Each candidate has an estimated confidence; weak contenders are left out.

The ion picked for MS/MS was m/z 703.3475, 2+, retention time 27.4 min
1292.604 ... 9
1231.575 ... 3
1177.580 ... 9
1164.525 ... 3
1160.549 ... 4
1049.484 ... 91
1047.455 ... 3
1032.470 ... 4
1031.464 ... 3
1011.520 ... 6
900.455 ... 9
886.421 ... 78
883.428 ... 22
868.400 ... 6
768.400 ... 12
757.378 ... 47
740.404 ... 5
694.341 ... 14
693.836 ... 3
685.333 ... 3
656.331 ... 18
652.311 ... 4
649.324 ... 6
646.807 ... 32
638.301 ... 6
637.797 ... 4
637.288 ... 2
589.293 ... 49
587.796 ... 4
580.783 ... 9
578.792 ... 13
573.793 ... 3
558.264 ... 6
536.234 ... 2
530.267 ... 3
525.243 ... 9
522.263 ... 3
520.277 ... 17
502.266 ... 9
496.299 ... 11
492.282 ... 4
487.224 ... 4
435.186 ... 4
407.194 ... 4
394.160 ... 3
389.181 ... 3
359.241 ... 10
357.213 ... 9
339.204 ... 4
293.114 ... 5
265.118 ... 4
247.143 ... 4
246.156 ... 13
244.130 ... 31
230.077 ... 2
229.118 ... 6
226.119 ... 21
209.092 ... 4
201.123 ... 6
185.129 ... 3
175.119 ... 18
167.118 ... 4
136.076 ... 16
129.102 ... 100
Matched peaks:
- y1, 175.119
- y2, 246.156
- y3, 359.241
- y4, 496.299
- y5, 656.331
- y6, 757.378
- y7, 886.421
- y8, 1049.484
- y8++, 525.243
- y9, 1177.580
- y9++, 589.293
- y10, 1292.604
- y10++, 646.807
- b2, 229.118
- b3, 357.213
- b4, 520.277
- b5, 649.324
- b8, 1047.455
- b9, 1160.549
- b10, 1231.575
- y10-H2O++, 637.797
- b3-H2O, 339.204
- b4-H2O, 502.266
- a2, 201.123
- a4, 492.282
- prec-H2O++, 694.341
- LA internal, 185.129
- DK internal, 244.130
- YE-CO internal, 265.118
- YE internal, 293.114
- YET internal, 394.160
- DKY internal, 407.194
- DKYE internal, 536.234
- imm(Y), 136.076
- y10-H2O++ iso1, 638.301
Top hit: IDKYETC[Carbamidomethyl]HLAR
Confidence in the match: 99%
Mods: carbamidomethylation on C7
Molecular formula: C60H96N18O19S
Monoisotopic mass: 1404.6820 Da
Intensity explained: 68%
Bond coverage: 10 of 10
Stretches of unproven order: none

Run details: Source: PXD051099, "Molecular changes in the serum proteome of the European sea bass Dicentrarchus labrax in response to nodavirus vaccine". This sample is of Dicentrarchus labrax origin. Enzyme: trypsin. MS/MS acquired on Orbitrap Exploris 480.